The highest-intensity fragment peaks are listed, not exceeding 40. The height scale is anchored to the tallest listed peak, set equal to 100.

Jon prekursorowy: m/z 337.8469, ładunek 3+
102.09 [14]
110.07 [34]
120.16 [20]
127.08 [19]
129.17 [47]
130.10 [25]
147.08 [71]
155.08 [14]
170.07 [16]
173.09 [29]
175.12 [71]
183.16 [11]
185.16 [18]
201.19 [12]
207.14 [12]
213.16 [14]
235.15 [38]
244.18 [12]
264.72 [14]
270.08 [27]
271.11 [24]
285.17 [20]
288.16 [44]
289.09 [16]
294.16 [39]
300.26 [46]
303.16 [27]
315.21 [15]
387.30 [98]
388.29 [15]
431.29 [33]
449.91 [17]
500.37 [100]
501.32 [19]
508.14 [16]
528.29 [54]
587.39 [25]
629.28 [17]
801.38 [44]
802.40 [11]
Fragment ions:
- 147.08: y1
- 294.16: y2
- 431.29: y3
- 528.29: y4
- 264.72: y4 2+
- 629.28: y5
- 315.21: y5 2+
- 801.38: y7
- 449.91: y8 2+
- 300.26: y8 3+
- 129.17: y1-H2O
- 183.16: a2 or b4-H2O 2+
- 110.07: immonium H
- 120.16: immonium F
- 802.40: y7 iso1
Match: LPGDTPHFK
Conf.: 99%
Other possibilities: none
Calculated mass: 1010.5185 Da
Precursor mass error: +0.3 ppm
Share of listed intensity explained: 39%
Cleavages seen: 7 of 8
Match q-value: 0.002
Stretches of unproven order: G3-D4

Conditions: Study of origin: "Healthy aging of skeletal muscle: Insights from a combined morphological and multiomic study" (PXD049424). The material is from Homo sapiens. Proteins were subjected to digestion with trypsin. Acquired on Orbitrap Fusion Lumos with HCD. Fragments were measured at unit resolution, so match them within 0.5 m/z.